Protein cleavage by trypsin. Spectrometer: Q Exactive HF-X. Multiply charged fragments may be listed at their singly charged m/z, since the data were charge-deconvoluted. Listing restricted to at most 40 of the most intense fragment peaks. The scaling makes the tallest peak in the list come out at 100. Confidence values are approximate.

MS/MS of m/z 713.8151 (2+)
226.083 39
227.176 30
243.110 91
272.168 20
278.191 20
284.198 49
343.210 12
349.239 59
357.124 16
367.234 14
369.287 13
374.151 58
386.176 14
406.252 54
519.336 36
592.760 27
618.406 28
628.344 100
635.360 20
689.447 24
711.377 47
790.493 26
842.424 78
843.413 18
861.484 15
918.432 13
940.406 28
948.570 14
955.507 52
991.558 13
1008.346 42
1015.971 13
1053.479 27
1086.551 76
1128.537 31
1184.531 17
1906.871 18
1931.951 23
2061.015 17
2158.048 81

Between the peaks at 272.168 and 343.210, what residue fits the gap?
The gap equals 71.042 and corresponds to alanine (A), which has a residue mass of 71.037.

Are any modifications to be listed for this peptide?
Yes, this peptide has phosphorylation on T6.

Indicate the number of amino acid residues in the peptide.
Residues: 12.

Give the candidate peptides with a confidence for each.
NQMLMT[+79.9663]PTSAPR (very high)

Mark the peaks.
* 226.083 = b2-NH3+
* 243.110 = b2+
* 272.168 = y2+
* 343.210 = y3+
* 357.124 = b3-NH3+
* 374.151 = b3+
* 592.760 = y10++
* 628.344 = y6+
* 711.377 = y7-H3PO4+
* 842.424 = y8-H3PO4+
* 843.413 = y8-H3PO4+ isotope
* 940.406 = y8+
* 955.507 = y9-H3PO4+
* 1053.479 = y9+
* 1086.551 = y10-H3PO4+
* 1184.531 = y10+

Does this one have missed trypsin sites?
No missed cleavages.

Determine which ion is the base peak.
The peak at m/z 628.344 is y6+: the last 6 residues (PTSAPR), charge 1+.

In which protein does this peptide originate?
Inner centromere protein (INCENP, Q9NQS7), residues 502 to 513.